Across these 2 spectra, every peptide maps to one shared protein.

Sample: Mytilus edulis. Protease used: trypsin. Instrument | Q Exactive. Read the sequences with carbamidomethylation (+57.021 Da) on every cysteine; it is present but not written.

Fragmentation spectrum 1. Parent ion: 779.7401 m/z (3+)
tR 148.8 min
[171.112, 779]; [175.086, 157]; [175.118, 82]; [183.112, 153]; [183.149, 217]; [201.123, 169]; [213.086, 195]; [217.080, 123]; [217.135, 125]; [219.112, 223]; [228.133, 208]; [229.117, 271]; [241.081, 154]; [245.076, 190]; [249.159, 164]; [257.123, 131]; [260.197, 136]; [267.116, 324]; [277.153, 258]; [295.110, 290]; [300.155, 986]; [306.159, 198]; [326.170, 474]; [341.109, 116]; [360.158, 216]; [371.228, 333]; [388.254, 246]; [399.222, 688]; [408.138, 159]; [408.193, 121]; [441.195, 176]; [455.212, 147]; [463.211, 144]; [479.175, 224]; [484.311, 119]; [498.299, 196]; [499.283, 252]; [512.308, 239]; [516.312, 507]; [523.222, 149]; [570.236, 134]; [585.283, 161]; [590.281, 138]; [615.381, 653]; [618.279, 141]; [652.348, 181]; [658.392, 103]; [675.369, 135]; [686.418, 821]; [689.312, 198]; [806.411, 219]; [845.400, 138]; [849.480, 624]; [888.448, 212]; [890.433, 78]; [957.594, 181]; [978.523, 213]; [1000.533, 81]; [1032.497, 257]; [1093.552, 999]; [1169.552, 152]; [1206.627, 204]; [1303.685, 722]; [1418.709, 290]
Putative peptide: GLEVIYMIDPIDEYAVQQLK (prob. 99%)
Matched peaks:
ion	m/z
b2	171.11
EV-CO internal	201.12
DP internal	213.09
DE-CO internal	217.08
VQ internal	228.13
EV internal	229.12
DE internal	245.08
IY-CO internal	249.16
QQ internal	257.12
y2	260.20
YM-CO internal	267.12
IY internal	277.15
YM internal	295.11
b3	300.16
IDP internal	326.17
MID internal	360.16
y3-NH3	371.23
y3	388.25
b4	399.22
DEY internal	408.14
IYM internal	408.19
DPID internal	441.20
PIDE internal	455.21
DEYA internal	479.18
a5	484.31
y4-H2O	498.30
y4-NH3	499.28
b5	512.31
y4	516.31
YMID internal	523.22
y5	615.38
PIDEY internal	618.28
y11^2	652.35
b6	675.37
y6	686.42
PIDEYA internal	689.31
b7	806.41
y7	849.48
y8	978.52
y9	1093.55
y10	1206.63
y11	1303.69
y12	1418.71

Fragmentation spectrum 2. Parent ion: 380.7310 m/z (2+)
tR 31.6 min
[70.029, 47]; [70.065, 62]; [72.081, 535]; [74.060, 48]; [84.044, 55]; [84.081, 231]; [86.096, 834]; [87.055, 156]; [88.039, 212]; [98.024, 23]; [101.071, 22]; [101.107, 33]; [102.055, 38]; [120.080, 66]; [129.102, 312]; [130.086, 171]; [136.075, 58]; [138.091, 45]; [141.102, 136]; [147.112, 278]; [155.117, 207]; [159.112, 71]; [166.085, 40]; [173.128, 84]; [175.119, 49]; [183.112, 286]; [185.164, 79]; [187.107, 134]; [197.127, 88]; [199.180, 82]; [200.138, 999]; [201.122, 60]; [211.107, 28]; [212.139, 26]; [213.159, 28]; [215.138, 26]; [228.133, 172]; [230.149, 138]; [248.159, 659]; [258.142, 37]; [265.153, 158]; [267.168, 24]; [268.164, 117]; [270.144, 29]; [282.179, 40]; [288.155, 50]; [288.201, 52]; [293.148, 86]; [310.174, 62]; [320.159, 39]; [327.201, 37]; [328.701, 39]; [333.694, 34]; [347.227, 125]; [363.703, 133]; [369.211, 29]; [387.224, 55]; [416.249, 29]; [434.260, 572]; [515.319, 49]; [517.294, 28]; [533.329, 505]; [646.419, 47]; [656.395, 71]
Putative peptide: NLVSVTK (prob. 99%)
Matched peaks:
ion	m/z
imm. V	72.08
imm. T	74.06
imm. K-NH3	84.08
imm. L/I	86.10
a1	87.06
imm. K	101.11
y1-H2O	129.10
y1-NH3	130.09
y1	147.11
VS-CO internal	159.11
VT-CO internal	173.13
VT-H2O internal	183.11
LV-CO internal	185.16
VS internal	187.11
a2	200.14
VT internal	201.12
b2-NH3	211.11
LV internal	213.16
b2	228.13
y2-H2O	230.15
y2	248.16
y5^2	267.17
SVT-H2O internal	270.14
SVT internal	288.16
b3-NH3	310.17
b3	327.20
y3	347.23
VSVT internal	387.22
y4-H2O	416.25
y4	434.26
y5-H2O	515.32
y5	533.33

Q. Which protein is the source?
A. HSP90A (MEDL_57432, A0A8S3UNI6).

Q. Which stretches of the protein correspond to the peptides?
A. GLEVIYMIDPIDEYAVQQLK (764-783), NLVSVTK (789-795).

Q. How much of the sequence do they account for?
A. 27 of the 979 residues, or 3%.